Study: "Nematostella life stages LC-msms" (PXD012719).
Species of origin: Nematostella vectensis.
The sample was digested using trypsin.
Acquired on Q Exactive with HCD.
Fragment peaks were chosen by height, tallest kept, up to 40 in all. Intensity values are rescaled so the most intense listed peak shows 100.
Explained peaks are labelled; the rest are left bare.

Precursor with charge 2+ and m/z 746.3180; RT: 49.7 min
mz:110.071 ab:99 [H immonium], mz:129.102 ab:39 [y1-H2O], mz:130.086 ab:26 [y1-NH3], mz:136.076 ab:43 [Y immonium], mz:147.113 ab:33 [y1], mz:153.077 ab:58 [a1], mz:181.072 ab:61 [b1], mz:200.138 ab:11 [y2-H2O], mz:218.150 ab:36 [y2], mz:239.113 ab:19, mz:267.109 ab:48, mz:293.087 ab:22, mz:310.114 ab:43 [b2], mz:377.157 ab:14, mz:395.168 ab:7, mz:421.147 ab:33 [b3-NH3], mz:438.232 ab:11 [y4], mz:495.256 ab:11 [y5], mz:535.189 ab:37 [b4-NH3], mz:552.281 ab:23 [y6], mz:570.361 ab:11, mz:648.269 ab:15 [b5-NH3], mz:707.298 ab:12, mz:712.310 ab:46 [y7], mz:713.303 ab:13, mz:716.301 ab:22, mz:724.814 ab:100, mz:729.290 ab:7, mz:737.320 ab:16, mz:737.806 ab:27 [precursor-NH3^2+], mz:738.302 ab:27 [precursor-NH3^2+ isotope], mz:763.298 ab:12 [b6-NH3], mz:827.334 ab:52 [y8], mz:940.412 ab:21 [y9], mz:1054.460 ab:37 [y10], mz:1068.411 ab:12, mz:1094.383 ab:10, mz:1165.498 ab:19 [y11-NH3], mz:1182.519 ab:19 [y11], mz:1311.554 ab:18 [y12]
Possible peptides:
  [Carbamyl]-HEQNIDC[Carbamidomethyl]GGGYAK - 90%
Modifications: carbamylation on the N-terminus and carbamidomethylation on C7
Molecular formula: C60H90N20O23S
Precursor mass error: +0.4 ppm
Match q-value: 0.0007
Protein: Calreticulin (NEMVEDRAFT_v1g61368, A7RK57)
Position in protein: 70-82
Stretches of unproven order: G10-Y11